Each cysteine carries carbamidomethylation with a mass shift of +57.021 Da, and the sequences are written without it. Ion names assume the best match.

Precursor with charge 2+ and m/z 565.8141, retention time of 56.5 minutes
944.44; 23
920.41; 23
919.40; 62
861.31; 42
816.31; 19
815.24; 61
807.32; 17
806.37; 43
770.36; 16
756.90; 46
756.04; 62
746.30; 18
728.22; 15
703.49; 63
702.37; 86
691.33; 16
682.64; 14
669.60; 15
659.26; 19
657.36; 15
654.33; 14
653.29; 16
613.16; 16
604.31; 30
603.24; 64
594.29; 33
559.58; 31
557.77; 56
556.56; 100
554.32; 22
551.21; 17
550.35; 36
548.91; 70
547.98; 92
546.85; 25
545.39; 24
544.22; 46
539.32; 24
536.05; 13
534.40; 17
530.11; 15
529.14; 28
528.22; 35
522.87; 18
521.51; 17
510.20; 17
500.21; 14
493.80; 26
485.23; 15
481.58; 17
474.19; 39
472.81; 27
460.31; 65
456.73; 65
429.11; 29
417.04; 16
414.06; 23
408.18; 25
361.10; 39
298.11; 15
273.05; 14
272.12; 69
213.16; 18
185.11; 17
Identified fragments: 298.11 -> b3-H2O | 361.10 -> y2 | 408.18 -> y6 2+ | 429.11 -> b4 | 472.81 -> y7 2+ | 474.19 -> y3 | 500.21 -> a5 | 510.20 -> b5-H2O | 528.22 -> b5 | 556.56 -> precursor-H2O 2+ | 603.24 -> y4 | 604.31 -> y4 M+1 | 657.36 -> b6 | 702.37 -> y5 | 770.36 -> b7 | 815.24 -> y6 | 816.31 -> y6 M+1 | 944.44 -> y7
Shortlist: {"VSEIVELWR": "tentative", "VSEIVEIWR": "tentative"}
Leucine and isoleucine cannot be told apart here.
Measured neutral mass: 1129.614 Da

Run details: Proteins were subjected to digestion with trypsin. How were the ions fragmented? By CID. Fragment m/z values are accurate only to about 0.5.